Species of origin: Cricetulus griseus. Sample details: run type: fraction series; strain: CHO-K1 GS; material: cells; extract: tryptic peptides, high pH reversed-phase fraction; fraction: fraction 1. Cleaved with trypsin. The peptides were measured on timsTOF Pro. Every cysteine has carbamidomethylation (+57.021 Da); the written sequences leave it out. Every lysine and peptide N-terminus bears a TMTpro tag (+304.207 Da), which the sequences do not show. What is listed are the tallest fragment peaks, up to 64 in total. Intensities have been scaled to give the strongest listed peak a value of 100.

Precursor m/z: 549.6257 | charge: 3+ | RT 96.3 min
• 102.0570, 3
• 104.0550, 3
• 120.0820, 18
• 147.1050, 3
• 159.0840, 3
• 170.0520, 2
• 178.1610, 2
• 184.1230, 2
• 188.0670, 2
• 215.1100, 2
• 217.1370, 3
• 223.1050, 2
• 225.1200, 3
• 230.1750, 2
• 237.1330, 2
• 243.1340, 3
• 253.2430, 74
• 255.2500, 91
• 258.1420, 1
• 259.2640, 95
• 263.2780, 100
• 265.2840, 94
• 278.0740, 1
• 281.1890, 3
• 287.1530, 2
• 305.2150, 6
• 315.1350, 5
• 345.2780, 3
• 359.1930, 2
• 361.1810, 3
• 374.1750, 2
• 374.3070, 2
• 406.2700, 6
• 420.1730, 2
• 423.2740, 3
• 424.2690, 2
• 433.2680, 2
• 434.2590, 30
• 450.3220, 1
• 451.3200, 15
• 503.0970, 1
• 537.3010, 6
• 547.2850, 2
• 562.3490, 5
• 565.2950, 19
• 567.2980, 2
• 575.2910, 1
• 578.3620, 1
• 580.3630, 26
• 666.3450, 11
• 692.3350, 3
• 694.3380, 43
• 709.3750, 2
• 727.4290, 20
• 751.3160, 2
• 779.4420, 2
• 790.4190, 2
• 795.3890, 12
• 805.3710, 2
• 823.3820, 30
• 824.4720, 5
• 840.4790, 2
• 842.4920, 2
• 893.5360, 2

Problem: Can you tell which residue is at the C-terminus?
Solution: K (lysine).

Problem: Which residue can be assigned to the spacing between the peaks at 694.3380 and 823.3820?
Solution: Difference 129.0440, in line with glutamate (E) (residue mass 129.0426).

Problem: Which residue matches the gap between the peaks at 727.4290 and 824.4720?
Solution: The separation is 97.0430, consistent with proline (P) at residue mass 97.0528.

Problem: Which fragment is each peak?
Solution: 451.32 = y1 +K, 580.36 = y2 +E, 727.43 = y3 +F, 824.47 = y4 +P, 434.26 = b1 +E, 565.30 = b2 +M, 694.34 = b3 +E, 823.38 = b4 +E, 562.35 = y2-H2O, 547.29 = b2-H2O, 805.37 = b4-H2O, 537.30 = a2, 666.35 = a3, 795.39 = a4, 104.06 = M immonium, 120.08 = F immonium, 305.22 = cleaved tag

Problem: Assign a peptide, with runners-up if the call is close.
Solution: EMEEPFEK, high

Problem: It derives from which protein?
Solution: Adenylosuccinate lyase (ADSL, D0UZH8), residues 277 to 284; number of other genes with the same peptide: 4.